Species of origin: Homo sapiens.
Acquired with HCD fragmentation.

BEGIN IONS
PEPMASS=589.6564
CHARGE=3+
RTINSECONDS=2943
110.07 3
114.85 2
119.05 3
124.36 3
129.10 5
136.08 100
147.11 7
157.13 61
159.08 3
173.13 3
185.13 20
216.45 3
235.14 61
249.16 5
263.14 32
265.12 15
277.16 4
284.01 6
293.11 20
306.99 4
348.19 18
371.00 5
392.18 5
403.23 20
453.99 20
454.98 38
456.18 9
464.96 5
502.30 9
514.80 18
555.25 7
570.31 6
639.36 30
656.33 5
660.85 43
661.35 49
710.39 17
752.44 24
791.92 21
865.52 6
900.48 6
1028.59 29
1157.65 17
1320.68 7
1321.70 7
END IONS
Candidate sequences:
1) ALYVYEYLLHVGAQK, 0.99
Mods: none
Share of listed intensity explained: 87%
Bond coverage: 11 of 14
Order not fixed by the main ion series: A1-L2, G12-Q14
Labelled peaks: y(1) = 147.11; y(4) = 403.23; y(5) = 502.30; y(6) = 639.36; y(7) = 752.44; y(8) = 865.52; y(9) = 1028.59; y(9)++ = 514.80; y(10) = 1157.65; y(11) = 1320.68; y(11)++ = 660.85; y(12)++ = 710.39; y(13)++ = 791.92; b(2) = 185.13; b(3) = 348.19; y(1)-H2O = 129.10; y(10)-H2O++ = 570.31; a(2) = 157.13; YV-CO internal = 235.14; LY-CO internal = 249.16; YV internal = 263.14; YE-CO internal = 265.12; LY internal = 277.16; YE internal = 293.11; VYE internal = 392.18; YEY internal = 456.18; YVYE internal = 555.25; H immonium = 110.07; Y immonium = 136.08; y(11)++ isotope = 661.35; y(11) isotope = 1321.70